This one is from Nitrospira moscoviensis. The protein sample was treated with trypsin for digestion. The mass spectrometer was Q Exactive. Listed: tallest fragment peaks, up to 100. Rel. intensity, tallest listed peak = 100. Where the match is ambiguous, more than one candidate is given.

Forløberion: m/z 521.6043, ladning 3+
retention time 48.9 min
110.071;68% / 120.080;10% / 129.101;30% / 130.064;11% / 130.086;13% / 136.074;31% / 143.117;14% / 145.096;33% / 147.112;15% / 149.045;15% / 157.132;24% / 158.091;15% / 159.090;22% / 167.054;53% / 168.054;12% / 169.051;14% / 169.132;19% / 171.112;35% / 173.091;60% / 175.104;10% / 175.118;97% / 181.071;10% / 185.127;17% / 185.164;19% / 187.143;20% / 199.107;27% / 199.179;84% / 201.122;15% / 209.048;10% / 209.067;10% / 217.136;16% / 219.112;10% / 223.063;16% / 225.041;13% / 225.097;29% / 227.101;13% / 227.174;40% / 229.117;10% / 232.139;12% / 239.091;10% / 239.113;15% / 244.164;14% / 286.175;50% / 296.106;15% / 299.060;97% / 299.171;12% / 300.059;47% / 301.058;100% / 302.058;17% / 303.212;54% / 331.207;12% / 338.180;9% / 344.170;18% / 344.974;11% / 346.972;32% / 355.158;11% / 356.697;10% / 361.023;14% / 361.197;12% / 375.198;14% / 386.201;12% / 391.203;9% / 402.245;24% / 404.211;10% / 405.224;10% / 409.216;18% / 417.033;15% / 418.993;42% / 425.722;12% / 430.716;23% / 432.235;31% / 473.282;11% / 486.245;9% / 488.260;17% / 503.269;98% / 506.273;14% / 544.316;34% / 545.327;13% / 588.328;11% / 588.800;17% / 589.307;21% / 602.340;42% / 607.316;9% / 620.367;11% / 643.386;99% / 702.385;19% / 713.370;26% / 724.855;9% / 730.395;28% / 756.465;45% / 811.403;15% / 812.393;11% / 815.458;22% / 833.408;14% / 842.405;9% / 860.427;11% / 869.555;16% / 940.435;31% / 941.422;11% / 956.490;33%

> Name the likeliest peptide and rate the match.
#1 TPGIHTPEQVAAWR [confident, 99%]

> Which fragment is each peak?
imm(H) 110.071; y_1-NH3 158.091; imm(W) 159.090; a_2 171.112; y_1 175.118; b_2 199.107; internal QVA 299.171; y_2-NH3 344.170; internal PEQ 355.158; y_2 361.197; internal PGIH 405.224; internal GIHT 409.216; y_3 432.235; y_4-NH3 486.245; b_5-H2O 488.260; y_4 503.269; b_5 506.273; y_10-H2O²⁺ 588.800; b_6-H2O 589.307; y_5 602.340; b_6 607.316; y_6-NH3 713.370; y_6 730.395; b_8 833.408; y_7-NH3 842.405; y_8 956.490

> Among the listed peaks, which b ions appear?
b2, b5, b6 and b8.

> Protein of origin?
N-ethylmaleimide reductase (nemA, A0A0K2G676), residues 71 to 84.